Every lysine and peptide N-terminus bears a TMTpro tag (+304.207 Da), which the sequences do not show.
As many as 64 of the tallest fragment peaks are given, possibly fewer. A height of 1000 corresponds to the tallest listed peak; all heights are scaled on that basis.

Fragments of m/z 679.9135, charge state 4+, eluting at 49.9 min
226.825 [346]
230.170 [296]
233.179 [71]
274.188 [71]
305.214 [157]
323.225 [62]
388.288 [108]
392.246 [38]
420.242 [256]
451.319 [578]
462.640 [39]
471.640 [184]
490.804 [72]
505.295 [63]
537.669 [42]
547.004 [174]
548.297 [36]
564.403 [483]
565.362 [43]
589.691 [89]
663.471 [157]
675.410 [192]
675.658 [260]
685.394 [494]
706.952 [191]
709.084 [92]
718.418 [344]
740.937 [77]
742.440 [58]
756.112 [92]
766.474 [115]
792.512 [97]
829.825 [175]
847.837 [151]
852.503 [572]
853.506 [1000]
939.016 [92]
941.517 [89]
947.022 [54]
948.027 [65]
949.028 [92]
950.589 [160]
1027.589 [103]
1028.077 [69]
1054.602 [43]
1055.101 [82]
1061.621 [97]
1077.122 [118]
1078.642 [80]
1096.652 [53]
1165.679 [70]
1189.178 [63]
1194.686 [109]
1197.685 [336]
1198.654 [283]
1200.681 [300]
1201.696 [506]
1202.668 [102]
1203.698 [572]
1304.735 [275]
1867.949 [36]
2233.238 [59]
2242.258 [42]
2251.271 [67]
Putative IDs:
#1 DQKKPEQGTEVLK [high, 99%]
Modifications: only the fixed ones | Molecular formula: C96[13C]28H210N22[15N]8O35 | Precursor mass error: -1.0 ppm | Share of listed intensity explained: 43% | Bonds covered: 10 of 12 | Observed mass: 2715.625 Da | Order not shown by the fragments: P5-E6, G8-T9
Identified fragments: 305.214 intact tag, 392.246 a(1), 420.242 b(1), 451.319 y(1), 471.640 b(4)+++, 490.804 b(3)++, 547.004 b(6)+++, 548.297 b(2), 564.403 y(2), 589.691 b(7)+++, 663.471 y(3), 675.410 p-H2O++++, 675.658 p-NH3++++, 685.394 b(10)+++, 706.952 b(4)++, 718.418 b(11)+++, 756.112 b(12)+++, 766.474 y(12)+++, 792.512 y(4), 950.589 y(6), 1027.589 b(10)++, 1061.621 y(7)-NH3, 1077.122 b(11)++, 1078.642 y(7), 1304.735 y(9)

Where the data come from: Digested with trypsin. The instrument used was Orbitrap Fusion Lumos.